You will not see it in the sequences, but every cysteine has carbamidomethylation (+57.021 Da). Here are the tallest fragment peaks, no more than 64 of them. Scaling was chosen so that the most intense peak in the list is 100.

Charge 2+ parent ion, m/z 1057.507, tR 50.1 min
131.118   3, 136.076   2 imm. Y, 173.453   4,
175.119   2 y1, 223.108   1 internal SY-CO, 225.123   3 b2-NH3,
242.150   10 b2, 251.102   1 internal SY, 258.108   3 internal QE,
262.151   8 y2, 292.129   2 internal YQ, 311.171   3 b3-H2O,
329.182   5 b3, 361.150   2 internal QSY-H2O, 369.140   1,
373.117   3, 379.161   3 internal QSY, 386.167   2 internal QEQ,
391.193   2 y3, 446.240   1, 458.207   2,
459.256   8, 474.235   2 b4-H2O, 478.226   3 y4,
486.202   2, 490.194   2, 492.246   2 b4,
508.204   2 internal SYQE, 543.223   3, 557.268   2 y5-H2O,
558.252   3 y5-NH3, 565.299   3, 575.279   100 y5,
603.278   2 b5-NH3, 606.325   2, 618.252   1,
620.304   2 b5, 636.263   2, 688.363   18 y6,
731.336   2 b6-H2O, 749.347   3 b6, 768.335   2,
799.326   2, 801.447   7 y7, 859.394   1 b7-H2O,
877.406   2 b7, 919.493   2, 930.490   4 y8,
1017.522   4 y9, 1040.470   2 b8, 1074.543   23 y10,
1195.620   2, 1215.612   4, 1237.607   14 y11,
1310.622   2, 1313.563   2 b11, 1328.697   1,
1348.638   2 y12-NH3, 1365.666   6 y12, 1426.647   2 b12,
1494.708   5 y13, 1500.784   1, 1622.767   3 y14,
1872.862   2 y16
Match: LQSYQEQYGSEIIPSESR 0.99
Chemical formula: C91H140N24O34; Monoisotopic mass: 2112.9964 Da; Matched intensity: 83%; Cleavages seen: 16 of 17; Organism: Sulfurospirillum multivorans; Residues whose order the peaks leave open: L1-Q2

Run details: The study covers Sulfurospirillum multivorans and Sulfurospirillum cavolei NBRC 109482. The sample: material: cells; extract: crude extract, short SDS gel cleanup. The protease here was trypsin. Instrument used: Orbitrap Fusion. Fragmentation used: HCD.